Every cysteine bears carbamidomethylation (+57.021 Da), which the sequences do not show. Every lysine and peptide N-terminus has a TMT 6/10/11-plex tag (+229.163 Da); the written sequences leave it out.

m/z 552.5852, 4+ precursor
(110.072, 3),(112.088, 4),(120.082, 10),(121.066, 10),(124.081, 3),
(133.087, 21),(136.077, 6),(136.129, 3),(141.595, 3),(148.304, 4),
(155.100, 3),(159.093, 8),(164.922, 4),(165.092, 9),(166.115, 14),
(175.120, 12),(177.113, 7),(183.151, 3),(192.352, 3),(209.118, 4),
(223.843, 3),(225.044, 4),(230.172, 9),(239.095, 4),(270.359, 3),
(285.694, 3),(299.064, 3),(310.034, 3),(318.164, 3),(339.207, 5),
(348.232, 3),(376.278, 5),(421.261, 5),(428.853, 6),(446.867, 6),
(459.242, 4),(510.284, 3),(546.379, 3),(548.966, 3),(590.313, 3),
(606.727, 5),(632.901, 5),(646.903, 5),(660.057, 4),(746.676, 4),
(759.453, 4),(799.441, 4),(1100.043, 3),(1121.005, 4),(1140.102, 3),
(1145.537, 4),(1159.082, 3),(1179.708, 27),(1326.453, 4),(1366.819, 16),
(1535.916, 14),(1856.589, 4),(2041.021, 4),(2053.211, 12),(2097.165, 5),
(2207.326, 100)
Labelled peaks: y1 +R (175.120), y2^2 +R (166.115), y12 (1366.819), b2 +DN (459.242), b5^2 +LLR (421.261), b8 +PLQ (1179.708), b9^2 +I (646.903), b12 +VSG (1535.916), y7-17 (799.441), b12-18^2 (759.453), precursor (2207.326), int PLQ (339.207), immonium R-17 (112.088), tag ion (230.172)
Shortlist:
* DNLLRPLQIVSGIVERR: probable
Modified residues: only the fixed ones
Calculated monoisotopic mass: 2206.3113 Da
Backbone bonds with an ion: 7 of 16
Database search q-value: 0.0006
Species: Cupriavidus necator
Measured neutral mass: 2206.312 Da
Order not shown by the fragments: D1-N2, L3-R5, P6-Q8, V10-G12, I13-E15

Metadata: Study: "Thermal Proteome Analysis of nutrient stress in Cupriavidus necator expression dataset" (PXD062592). The specimen is from Cupriavidus necator H16. The study examines how Cupriavidus necator H16 responds to nitrogen limitation, which induces PHA bioplastic production. Cells were grown 48 h in minimal gluconate medium with full or limited ammonium. They were compared by expression proteomics and by TMT-labelled thermal proteome profiling of intact cells across a heat gradient. Sample conditions: strain: H16; material: cells. Proteins were digested with trypsin. Data were collected on Q Exactive. Fragments with a clear isotope pattern were recalculated as singly charged ions.